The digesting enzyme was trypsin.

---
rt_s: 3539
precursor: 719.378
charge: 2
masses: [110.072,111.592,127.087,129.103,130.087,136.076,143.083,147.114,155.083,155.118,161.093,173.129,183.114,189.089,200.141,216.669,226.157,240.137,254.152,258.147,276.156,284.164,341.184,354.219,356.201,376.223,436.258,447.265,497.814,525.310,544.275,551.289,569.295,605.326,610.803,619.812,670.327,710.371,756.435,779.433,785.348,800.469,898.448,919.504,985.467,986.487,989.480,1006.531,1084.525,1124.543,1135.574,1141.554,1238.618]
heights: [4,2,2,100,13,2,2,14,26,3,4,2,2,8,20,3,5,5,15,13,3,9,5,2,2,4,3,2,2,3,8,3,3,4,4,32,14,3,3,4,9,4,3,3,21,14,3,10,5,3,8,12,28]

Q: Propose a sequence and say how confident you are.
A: AKPGVSIDYMTQK (good, 90%)

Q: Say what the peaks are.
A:
127.09,PG-CO internal
129.10,y1-H2O
130.09,y1-NH3
136.08,imm. Y
147.11,y1
155.08,PG internal
183.11,b2-NH3
200.14,b2
226.16,KP internal
254.15,PGV internal
258.15,y2-NH3
341.18,PGVS internal
354.22,b4
376.22,y3
436.26,b5-NH3
569.30,PGVSID internal
610.80,y11-H2O²⁺
619.81,y11²⁺
670.33,y5
710.37,prec-H2O²⁺
785.35,y6
898.45,y7
985.47,y8
1084.53,y9
1124.54,y10-NH3
1141.55,y10
1238.62,y11